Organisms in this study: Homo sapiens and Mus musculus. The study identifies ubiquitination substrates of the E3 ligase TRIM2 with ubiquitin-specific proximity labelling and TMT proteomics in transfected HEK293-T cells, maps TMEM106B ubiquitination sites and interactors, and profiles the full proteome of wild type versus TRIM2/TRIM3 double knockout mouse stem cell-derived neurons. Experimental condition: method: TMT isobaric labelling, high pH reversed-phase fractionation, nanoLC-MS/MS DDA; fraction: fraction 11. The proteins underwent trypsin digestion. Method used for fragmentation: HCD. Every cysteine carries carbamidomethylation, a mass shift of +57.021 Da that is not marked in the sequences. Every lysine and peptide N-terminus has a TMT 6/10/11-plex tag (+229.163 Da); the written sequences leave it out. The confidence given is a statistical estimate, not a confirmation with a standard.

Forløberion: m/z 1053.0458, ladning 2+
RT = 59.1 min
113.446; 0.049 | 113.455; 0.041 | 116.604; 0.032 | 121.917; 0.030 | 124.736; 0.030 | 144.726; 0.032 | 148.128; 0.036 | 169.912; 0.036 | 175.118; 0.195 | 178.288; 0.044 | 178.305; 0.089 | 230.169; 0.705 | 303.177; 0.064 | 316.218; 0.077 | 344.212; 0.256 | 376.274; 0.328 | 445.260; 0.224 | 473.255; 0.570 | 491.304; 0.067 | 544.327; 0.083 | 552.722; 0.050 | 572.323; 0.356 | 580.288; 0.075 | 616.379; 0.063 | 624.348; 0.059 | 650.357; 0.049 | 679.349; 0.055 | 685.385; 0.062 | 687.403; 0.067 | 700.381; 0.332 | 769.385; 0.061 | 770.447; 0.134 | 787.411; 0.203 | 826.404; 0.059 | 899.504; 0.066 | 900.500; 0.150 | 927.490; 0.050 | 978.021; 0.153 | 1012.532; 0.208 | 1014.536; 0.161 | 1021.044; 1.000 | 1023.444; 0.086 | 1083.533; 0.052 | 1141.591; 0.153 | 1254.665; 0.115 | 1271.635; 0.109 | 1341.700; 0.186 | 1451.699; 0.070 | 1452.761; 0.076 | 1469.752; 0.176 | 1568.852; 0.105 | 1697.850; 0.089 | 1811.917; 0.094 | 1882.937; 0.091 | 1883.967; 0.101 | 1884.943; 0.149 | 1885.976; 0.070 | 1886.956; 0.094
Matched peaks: {"y1 +R": 175.12, "y2 +Q": 303.18, "y5 +SLL": 616.38, "y6 +A": 687.40, "b1 +N": 344.21, "b2 +E": 473.26, "b3 +V": 572.32, "b4 +Q": 700.38, "b5 +S": 787.41, "b6 +L": 900.50, "b7 +N": 1014.54, "b9 +QE": 1271.64, "y7-64": 770.45, "y10-64": 1141.59, "y12-64": 1341.70, "a1": 316.22, "a2": 445.26, "a3": 544.33, "p-64^2": 1021.04, "whole tag": 230.17}
Assignment: NEVQSLNQEM(ox)ASLLQR
ID confidence: secure, 99%
PTMs: oxidation on M10 | Chemical formula: C84[13C]4H150N25[15N]O31S | Calculated monoisotopic mass: 2104.0786 Da | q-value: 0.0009 | Observed mass: 2104.077 Da